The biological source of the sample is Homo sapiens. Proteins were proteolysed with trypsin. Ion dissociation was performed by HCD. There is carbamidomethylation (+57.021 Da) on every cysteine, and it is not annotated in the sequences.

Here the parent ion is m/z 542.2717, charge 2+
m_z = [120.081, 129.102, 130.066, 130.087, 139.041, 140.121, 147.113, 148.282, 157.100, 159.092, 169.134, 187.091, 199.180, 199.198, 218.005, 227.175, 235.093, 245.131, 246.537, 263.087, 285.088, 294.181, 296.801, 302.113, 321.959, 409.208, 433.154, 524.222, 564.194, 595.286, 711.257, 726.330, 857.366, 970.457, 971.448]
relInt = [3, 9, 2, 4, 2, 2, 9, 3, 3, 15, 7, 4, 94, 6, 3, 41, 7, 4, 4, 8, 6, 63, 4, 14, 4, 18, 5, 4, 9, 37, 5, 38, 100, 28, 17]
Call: ILMMWDFK
Confidence in the match: secure, 99%
Close rivals: none in contention
Modified residues: none
Monoisotopic mass: 1082.5293 Da
Intensity explained: 87%
Bond coverage: 7 of 7
Measured neutral mass: 1082.529 Da
Peak identities: 147.113 (y1+), 294.181 (y2+), 409.208 (y3+), 595.286 (y4+), 726.330 (y5+), 857.366 (y6+), 970.457 (y7+), 227.175 (b2+), 129.102 (y1-H2O+), 130.087 (y1-NH3+), 199.180 (a2+), 235.093 (internal-MM-CO), 245.131 (internal-LM), 263.087 (internal-MM), 302.113 (internal-WD), 433.154 (internal-MWD), 564.194 (internal-MMWD), 120.081 (F immonium), 159.092 (W immonium)